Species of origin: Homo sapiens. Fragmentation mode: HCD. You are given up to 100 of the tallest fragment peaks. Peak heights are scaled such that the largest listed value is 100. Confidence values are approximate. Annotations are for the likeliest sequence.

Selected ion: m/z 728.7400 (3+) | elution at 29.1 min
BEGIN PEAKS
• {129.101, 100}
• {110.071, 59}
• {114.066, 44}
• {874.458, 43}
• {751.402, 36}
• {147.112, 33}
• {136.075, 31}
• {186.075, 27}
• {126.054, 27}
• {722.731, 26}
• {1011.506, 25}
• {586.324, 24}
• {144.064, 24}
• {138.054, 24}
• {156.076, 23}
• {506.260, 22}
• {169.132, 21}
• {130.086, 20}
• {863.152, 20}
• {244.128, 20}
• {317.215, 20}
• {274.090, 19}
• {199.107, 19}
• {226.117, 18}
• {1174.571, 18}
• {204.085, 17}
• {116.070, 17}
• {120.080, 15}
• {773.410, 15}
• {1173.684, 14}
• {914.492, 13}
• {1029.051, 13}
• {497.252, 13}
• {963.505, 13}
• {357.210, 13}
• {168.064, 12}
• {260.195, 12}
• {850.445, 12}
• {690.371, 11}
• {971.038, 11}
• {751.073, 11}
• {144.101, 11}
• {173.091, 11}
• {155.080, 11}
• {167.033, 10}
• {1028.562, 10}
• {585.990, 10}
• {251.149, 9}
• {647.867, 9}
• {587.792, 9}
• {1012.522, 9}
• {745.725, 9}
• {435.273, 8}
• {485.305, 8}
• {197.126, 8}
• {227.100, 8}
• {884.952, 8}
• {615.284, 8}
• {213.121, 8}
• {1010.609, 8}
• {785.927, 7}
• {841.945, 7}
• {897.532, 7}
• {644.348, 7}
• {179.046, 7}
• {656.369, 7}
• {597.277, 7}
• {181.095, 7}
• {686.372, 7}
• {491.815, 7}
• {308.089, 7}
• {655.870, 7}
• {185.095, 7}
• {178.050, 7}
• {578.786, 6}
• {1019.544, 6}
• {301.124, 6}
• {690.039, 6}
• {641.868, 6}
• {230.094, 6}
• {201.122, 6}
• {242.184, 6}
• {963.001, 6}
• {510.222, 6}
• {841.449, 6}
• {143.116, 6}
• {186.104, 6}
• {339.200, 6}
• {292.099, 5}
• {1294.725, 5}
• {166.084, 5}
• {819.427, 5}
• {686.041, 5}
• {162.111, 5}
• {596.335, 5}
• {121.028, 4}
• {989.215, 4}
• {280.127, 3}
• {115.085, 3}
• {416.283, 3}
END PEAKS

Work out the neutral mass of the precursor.
Multiplying (m/z − 1.00728) by 3 gives a neutral mass of 2183.198 Da.

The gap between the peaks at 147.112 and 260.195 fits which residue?
That is a gap of 113.083, so it matches leucine or isoleucine (L/I) (residue mass 113.084).

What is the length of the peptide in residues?
Number of residues: 19.

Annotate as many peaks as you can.
y1-H2O	129.101
imm. H	110.071
y8	874.458
y1	147.112
imm. Y	136.075
p-H2O+++	722.731
y9	1011.506
y9++	506.260
y1-NH3	130.086
b2	244.128
y3	317.215
b2-H2O	226.117
y10	1174.571
y7	773.410
b10	1173.684
y16++	914.492
y9-H2O++	497.252
b17++ iso1	963.505
b3	357.210
y2	260.195
y15++	850.445
y17++	971.038
y18++	1028.562
y10++	587.792
b4	485.305
b2-NH3	227.100
b15++	884.952
b9	1010.609
y14++	785.927
y15-NH3++	841.945
b8	897.532
b11++ iso1	656.369
b11++	655.870
y10-H2O++	578.786
b18++	1019.544
internal YH	301.124
y2-H2O	242.184
b17++	963.001
y15-H2O++	841.449
b3-H2O	339.200
b14-NH3++	819.427
b5-H2O	596.335
y4	416.283

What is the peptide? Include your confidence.
KDLKEGLLLYHTENNVGLK, confident, 99%